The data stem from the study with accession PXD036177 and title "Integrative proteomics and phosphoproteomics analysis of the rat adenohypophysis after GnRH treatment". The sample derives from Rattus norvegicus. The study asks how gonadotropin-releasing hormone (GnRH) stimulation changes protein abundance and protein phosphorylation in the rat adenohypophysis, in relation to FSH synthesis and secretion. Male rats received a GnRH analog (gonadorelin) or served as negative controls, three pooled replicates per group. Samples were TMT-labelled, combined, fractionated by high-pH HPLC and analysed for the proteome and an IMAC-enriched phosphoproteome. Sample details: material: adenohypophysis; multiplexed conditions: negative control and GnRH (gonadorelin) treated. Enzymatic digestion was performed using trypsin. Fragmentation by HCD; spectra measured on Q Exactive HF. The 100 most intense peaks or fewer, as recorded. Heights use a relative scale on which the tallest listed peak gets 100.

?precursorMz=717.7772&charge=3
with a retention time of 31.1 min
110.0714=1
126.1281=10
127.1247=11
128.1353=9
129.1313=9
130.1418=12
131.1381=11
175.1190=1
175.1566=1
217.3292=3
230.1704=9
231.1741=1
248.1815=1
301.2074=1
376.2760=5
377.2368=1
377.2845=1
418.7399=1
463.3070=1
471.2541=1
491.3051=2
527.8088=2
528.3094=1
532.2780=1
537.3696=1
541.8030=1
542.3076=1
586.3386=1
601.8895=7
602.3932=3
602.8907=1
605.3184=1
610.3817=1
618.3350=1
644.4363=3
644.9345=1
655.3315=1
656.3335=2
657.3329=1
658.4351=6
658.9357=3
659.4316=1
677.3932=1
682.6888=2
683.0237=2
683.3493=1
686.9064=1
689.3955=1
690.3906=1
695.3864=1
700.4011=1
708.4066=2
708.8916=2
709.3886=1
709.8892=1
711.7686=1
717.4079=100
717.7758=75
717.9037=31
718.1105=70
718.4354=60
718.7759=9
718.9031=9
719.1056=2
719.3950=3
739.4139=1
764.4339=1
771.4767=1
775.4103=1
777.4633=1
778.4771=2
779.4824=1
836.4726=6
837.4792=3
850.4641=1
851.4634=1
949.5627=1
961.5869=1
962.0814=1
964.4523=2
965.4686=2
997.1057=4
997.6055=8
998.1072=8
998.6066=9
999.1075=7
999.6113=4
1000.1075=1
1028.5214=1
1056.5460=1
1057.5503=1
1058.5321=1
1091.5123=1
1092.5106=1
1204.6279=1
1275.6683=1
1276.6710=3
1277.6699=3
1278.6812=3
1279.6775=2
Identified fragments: tag reporter at 126.1281, tag reporter at 127.1247, tag reporter at 128.1353, tag reporter at 129.1313, tag reporter at 130.1418, tag reporter at 131.1381, cleaved tag at 230.1704, cleaved tag iso1 at 231.1741, y1 at 376.2760, y5^2 at 418.7399, y2 at 463.3070, b3^2 at 537.3696, b4^2 at 601.8895, b4^2 iso1 at 602.3932, b4^2 iso2 at 602.8907, y3 at 610.3817, b5^2 at 658.4351, b5^2 iso1 at 658.9357, b5^2 iso2 at 659.4316, precursor-H2O^3 at 711.7686, precursor^3 at 717.7758, precursor^3 iso1 at 718.1105, y4 at 739.4139, b7^2 at 771.4767, y5 at 836.4726, y5 iso1 at 837.4792, y6 at 949.5627
Likeliest peptide: (+229.16)-K(+229.16)K(+229.16)EEIPEFSK(+229.16)
P(correct): 99%
Alternative assignments: n/a
Modified residues: a TMT 6/10/11-plex tag on the N-terminus, a TMT 6/10/11-plex tag on K1, a TMT 6/10/11-plex tag on K2 and a TMT 6/10/11-plex tag on K10
Molecular formula: C88[13C]16H171N17[15N]4O26
Theoretical neutral mass: 2150.3122 Da
Precursor error: -1.1 ppm
Explained intensity: 44%